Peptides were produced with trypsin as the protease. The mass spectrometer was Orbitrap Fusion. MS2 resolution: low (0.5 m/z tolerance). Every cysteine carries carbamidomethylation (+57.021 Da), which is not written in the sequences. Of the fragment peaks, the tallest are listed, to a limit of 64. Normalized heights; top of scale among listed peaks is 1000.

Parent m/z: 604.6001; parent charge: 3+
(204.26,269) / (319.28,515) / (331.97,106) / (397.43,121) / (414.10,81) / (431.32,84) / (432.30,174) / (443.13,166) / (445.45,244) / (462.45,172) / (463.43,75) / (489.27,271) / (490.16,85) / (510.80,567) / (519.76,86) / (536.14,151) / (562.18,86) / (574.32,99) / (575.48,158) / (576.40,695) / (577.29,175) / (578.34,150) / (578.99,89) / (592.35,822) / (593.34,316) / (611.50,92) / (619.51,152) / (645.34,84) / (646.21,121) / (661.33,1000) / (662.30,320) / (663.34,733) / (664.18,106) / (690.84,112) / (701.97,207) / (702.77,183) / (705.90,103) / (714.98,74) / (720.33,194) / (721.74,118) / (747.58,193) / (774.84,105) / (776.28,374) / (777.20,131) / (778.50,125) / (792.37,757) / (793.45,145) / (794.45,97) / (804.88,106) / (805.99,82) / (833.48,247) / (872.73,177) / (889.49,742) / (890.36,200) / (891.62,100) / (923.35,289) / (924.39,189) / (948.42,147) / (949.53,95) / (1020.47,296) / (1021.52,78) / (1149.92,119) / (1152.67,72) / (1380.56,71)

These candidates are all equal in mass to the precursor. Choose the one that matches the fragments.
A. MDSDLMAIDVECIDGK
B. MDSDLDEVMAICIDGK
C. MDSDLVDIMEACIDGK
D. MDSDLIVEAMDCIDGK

C.

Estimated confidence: 0.99
Ion assignments: y2 204.26, y3 319.28, y4 432.30, b8²⁺ 445.45, y8²⁺ 462.45, b9²⁺ 510.80, b5 562.18, y5-H2O 574.32, b10²⁺ 575.48, y10²⁺ 576.40, y5 592.35, y5 iso1 593.34, y6-H2O 645.34, b6 661.33, b6 iso1 662.30, y6 663.34, y6 iso1 664.18, b12²⁺ 690.84, b13²⁺ 747.58, b7 776.28, b7 iso1 777.20, y7 792.37, y7 iso1 793.45, b14²⁺ 804.88, b15²⁺ 833.48, b8 889.49, b8 iso1 890.36, y8 923.35, y8 iso1 924.39, b9 1020.47, b9 iso1 1021.52, b12 1380.56